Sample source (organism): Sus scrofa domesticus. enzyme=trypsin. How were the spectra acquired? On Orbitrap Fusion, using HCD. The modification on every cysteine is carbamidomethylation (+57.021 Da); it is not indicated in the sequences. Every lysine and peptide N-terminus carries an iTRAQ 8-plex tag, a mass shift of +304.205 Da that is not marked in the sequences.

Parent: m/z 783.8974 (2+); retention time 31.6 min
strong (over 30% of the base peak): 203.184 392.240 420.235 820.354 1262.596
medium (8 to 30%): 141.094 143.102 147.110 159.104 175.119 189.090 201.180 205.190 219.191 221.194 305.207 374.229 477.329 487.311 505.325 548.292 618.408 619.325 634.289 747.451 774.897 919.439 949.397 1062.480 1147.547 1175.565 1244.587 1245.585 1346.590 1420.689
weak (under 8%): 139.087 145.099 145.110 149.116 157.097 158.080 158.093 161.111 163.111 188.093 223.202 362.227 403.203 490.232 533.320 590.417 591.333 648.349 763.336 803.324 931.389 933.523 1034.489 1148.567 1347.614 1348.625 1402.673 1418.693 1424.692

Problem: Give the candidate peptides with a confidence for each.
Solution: SLLEGEGSSGGGGR, very strong, 99%

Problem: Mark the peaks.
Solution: 158.093 y1-NH3 | 175.119 y1 | 392.240 b1 | 403.203 y5 | 477.329 a2 | 487.311 b2-H2O | 490.232 y6 | 505.325 b2 | 590.417 a3 | 618.408 b3 | 634.289 y8 | 747.451 b4 | 763.336 y9 | 774.897 p-H2O^2 | 803.324 y10-NH3 | 820.354 y10 | 931.389 y11-H2O | 933.523 b6 | 949.397 y11 | 1062.480 y12 | 1175.565 y13

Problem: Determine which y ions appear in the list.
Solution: y1, y5, y6, y8, y9, y10, y11, y12 and y13.

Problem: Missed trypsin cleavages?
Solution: No, none.